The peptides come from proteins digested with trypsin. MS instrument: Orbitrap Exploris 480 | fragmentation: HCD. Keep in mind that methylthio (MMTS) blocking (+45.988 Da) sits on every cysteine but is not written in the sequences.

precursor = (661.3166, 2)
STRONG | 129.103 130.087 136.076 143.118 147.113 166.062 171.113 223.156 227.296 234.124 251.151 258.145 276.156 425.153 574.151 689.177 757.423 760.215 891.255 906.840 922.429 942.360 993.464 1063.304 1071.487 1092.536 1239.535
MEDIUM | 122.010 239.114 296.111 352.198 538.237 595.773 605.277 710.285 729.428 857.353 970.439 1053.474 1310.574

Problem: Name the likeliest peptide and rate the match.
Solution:
1. LHTLFGDELCK, probability 0.99

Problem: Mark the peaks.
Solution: {"129.103": "y1-H2O", "130.087": "y1-NH3", "147.113": "y1", "223.156": "a2", "251.151": "b2", "296.111": "y2", "352.198": "b3", "538.237": "y4", "595.773": "y10-H2O++", "710.285": "y6", "857.353": "y7", "970.439": "y8", "1053.474": "y9-H2O", "1071.487": "y9"}

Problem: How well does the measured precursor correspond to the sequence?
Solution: The theoretical m/z is 661.3176, which gives an error of -1.5 ppm.

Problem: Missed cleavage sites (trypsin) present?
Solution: It has none.